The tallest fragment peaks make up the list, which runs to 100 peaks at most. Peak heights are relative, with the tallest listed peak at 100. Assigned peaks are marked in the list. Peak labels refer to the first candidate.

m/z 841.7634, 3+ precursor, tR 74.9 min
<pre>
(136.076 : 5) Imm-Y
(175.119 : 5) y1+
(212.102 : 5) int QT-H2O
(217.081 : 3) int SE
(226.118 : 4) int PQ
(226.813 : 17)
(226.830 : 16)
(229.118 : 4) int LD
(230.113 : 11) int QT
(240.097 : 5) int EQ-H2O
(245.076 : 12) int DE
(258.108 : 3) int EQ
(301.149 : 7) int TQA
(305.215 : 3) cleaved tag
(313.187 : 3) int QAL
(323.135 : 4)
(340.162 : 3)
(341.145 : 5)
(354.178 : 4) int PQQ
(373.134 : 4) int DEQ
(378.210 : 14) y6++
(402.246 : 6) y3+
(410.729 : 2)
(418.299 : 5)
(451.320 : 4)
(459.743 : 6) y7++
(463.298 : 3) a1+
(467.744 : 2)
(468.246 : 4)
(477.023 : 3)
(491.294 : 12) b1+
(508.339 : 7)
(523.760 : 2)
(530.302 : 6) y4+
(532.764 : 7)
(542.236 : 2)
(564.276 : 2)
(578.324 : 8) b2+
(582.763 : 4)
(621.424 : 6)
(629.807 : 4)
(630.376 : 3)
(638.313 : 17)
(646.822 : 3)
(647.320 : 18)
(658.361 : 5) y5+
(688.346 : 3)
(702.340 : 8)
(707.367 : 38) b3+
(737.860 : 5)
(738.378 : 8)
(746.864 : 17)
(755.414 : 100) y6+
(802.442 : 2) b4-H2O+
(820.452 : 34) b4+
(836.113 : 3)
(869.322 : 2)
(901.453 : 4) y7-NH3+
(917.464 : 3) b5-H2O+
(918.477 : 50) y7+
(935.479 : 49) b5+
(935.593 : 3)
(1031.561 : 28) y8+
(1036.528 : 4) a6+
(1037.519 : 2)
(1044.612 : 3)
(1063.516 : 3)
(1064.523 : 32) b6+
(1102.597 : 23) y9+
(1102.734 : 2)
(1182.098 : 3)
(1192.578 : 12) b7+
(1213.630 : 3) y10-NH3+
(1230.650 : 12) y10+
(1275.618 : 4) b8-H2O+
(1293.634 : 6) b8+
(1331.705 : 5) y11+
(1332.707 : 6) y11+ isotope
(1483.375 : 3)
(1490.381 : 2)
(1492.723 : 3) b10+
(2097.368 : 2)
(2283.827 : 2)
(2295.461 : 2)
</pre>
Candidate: (+304.21)-WSELDEQTQALYPQQNLR (0.99)
Intensity explained: 73%
Backbone bonds with an ion: 16 of 17
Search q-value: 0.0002
Neutral mass: 2522.268 Da
Order not shown by the fragments: N16-L17

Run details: The peptides result from digestion with trypsin. Analysis was carried out on Orbitrap Fusion Lumos.